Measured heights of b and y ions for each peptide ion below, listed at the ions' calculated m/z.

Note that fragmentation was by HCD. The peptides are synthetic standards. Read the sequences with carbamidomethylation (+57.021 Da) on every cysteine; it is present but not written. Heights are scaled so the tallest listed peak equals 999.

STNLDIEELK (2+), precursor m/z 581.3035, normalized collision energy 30
pico 147.113 intens. 390 (y1);
pico 189.087 intens. 400 (b2);
pico 260.197 intens. 260 (y2);
pico 303.130 intens. 230 (b3);
pico 389.239 intens. 140 (y3);
pico 416.214 intens. 20 (b4);
pico 518.282 intens. 240 (y4);
pico 531.241 intens. 20 (b5);
pico 631.366 intens. 400 (y5);
pico 746.393 intens. 999 (y6);
pico 859.477 intens. 410 (y7);
pico 973.520 intens. 779 (y8)

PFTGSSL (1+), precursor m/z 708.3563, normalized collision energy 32
pico 132.102 intens. 30 (y1);
pico 219.134 intens. 250 (y2);
pico 245.128 intens. 999 (b2);
pico 306.166 intens. 130 (y3);
pico 346.176 intens. 699 (b3);
pico 363.187 intens. 60 (y4);
pico 403.198 intens. 340 (b4);
pico 464.235 intens. 430 (y5);
pico 490.230 intens. 240 (b5);
pico 577.262 intens. 150 (b6);
pico 611.304 intens. 120 (y6)

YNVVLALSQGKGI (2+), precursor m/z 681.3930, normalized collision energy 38
pico 189.123 intens. 10 (y2);
pico 278.114 intens. 999 (b2);
pico 317.218 intens. 90 (y3);
pico 374.240 intens. 140 (y4);
pico 377.182 intens. 300 (b3);
pico 476.250 intens. 30 (b4);
pico 502.298 intens. 40 (y5);
pico 589.334 intens. 120 (b5);
pico 702.414 intens. 50 (y7);
pico 773.452 intens. 70 (y8);
pico 886.536 intens. 60 (y9);
pico 985.604 intens. 30 (y10)

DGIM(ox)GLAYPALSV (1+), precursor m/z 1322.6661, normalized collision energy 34
pico 205.118 intens. 60 (y2);
pico 286.140 intens. 150 (b3);
pico 318.202 intens. 110 (y3);
pico 389.239 intens. 20 (y4);
pico 433.175 intens. 280 (b4);
pico 486.292 intens. 999 (y5);
pico 490.197 intens. 240 (b5);
pico 603.281 intens. 350 (b6);
pico 649.356 intens. 509 (y6);
pico 674.318 intens. 609 (b7);
pico 837.381 intens. 200 (b8);
pico 934.434 intens. 20 (b9);
pico 1005.471 intens. 40 (b10)

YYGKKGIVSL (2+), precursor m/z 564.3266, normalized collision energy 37
pico 132.102 intens. 529 (y1);
pico 219.134 intens. 999 (y2);
pico 318.202 intens. 40 (y3);
pico 327.134 intens. 200 (b2);
pico 349.187 intens. 130 (b6^2);
pico 384.155 intens. 40 (b3);
pico 401.263 intens. 40 (y8^2);
pico 482.795 intens. 110 (y9^2);
pico 498.779 intens. 20 (b9^2);
pico 512.250 intens. 40 (b4);
pico 616.403 intens. 190 (y6);
pico 640.345 intens. 60 (b5);
pico 697.367 intens. 160 (b6);
pico 744.498 intens. 60 (y7);
pico 801.519 intens. 519 (y8);
pico 810.451 intens. 240 (b7);
pico 909.519 intens. 140 (b8);
pico 964.583 intens. 160 (y9);
pico 996.551 intens. 50 (b9)

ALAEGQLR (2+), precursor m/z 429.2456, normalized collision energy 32
pico 175.119 intens. 80 (y1);
pico 185.128 intens. 270 (b2);
pico 256.166 intens. 40 (b3);
pico 288.203 intens. 20 (y2);
pico 416.262 intens. 10 (y3);
pico 473.283 intens. 350 (y4);
pico 602.326 intens. 320 (y5);
pico 673.363 intens. 999 (y6);
pico 786.447 intens. 30 (y7)

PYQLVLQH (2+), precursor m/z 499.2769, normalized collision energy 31
pico 156.077 intens. 999 (y1);
pico 261.123 intens. 579 (b2);
pico 284.135 intens. 270 (y2);
pico 389.182 intens. 689 (b3);
pico 397.219 intens. 470 (y3);
pico 450.751 intens. 90 (y7^2);
pico 496.288 intens. 300 (y4);
pico 502.266 intens. 340 (b4);
pico 601.334 intens. 270 (b5);
pico 609.372 intens. 440 (y5);
pico 714.419 intens. 90 (b6);
pico 737.430 intens. 390 (y6);
pico 842.477 intens. 40 (b7);
pico 900.494 intens. 350 (y7)

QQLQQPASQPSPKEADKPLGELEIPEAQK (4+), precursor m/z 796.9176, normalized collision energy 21
pico 257.124 intens. 133 (b2);
pico 370.208 intens. 100 (b3);
pico 498.267 intens. 67 (b4);
pico 572.304 intens. 67 (y5);
pico 626.326 intens. 67 (b5);
pico 726.055 intens. 67 (y20^3);
pico 853.782 intens. 999 (y24^3);
pico 896.468 intens. 166 (y25^3);
pico 939.154 intens. 67 (y26^3);
pico 976.849 intens. 100 (y27^3)